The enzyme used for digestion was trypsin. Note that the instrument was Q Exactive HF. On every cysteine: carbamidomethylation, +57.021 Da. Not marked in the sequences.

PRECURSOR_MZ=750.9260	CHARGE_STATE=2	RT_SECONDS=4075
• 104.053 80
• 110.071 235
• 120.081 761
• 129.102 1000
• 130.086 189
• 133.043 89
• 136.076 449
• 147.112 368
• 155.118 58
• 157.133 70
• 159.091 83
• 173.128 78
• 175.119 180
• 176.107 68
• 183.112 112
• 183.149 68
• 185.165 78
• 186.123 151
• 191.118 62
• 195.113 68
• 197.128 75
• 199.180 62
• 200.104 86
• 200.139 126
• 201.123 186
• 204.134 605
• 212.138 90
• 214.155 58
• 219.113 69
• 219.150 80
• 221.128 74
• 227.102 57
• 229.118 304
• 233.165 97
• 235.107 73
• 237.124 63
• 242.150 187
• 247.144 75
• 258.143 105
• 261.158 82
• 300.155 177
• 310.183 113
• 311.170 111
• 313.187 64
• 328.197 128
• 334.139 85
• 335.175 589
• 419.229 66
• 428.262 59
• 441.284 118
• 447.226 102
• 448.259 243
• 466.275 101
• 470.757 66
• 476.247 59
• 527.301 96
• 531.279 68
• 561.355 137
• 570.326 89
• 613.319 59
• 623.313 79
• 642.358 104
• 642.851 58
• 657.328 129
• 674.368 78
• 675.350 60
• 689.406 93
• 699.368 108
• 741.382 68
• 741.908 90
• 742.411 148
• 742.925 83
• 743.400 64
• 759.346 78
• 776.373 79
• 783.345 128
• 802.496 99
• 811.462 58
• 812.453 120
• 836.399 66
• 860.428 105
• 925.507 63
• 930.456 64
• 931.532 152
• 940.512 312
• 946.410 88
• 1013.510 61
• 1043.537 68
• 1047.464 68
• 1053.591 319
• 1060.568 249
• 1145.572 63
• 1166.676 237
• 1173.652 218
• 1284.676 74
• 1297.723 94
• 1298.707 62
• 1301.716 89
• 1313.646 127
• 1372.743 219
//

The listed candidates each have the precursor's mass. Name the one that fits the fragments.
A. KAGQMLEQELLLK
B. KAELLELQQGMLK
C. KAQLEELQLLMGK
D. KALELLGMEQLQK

KAQLEELQLLMGK (C).

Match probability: 99%
Fragment matches:
104.053	imm(M)
129.102	y1-H2O+
130.086	y1-NH3+
147.112	y1+
183.112	b2-NH3+
186.123	y2-H2O+
200.104	int. AQ
200.139	b2+
204.134	y2+
214.155	int. QL-CO
242.150	int. QL
310.183	b3-H2O+
311.170	b3-NH3+
313.187	int. AQL
328.197	b3+
335.175	y3+
441.284	b4+
448.259	y4+
466.275	y8++
470.757	b8++
527.301	b9++
570.326	b5+
642.358	y11-H2O++
642.851	y11-NH3++
689.406	y6+
699.368	b6+
741.908	precursor-H2O++
742.411	precursor-NH3++
802.496	y7+
812.453	b7+
931.532	y8+
940.512	b8+
1043.537	y9-NH3+
1053.591	b9+
1060.568	y9+
1166.676	b10+
1173.652	y10+
1284.676	y11-NH3+
1297.723	b11+
1301.716	y11+
1372.743	y12+
Probable co-eluting peptide: FTFAAHTPGIYTYCFSNQK/3 at m/z 751.69, with y4+ 476.247, y5+ 623.313, b7+ 776.373, y6+ 783.345, y7+ 946.410, y8+ 1047.464